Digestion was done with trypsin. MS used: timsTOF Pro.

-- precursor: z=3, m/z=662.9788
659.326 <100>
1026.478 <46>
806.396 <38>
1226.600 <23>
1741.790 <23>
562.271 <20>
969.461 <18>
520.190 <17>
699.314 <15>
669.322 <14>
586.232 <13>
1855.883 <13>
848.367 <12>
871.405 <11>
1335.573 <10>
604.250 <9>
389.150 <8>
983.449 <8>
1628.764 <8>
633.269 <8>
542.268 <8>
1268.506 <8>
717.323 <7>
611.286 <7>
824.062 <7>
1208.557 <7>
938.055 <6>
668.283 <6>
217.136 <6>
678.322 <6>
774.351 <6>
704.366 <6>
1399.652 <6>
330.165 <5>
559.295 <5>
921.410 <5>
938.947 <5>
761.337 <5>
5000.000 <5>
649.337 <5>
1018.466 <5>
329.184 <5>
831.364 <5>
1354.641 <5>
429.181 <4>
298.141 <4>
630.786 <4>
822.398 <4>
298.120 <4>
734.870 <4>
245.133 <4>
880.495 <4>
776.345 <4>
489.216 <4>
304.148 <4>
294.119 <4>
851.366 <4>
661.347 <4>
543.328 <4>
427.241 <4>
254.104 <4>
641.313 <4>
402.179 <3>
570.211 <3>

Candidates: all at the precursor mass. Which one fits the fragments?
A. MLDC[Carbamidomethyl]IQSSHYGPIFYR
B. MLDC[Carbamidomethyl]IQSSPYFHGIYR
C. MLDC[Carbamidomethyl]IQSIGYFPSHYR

C
The number of matched b and y ions is 8 for A, 8 for B and 15 for C.

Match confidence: 0.99
Explained peaks: y4 (562.27) | y5 (659.33) | y5²⁺ (330.17) | y6 (806.40) | y7 (969.46) | y8 (1026.48) | y10 (1226.60) | y11 (1354.64) | y15 (1855.88) | b2 (245.13) | b4 (520.19) | b5 (633.27) | b6 (761.34) | b7 (848.37) | b9 (1018.47) | y5-H2O (641.31) | y11-NH3²⁺ (669.32) | a2 (217.14) | internal-IQS (329.18) | internal-LDC[Carbamidomethyl] (389.15) | internal-C[Carbamidomethyl]IQ (402.18) | internal-C[Carbamidomethyl]IQS (489.22)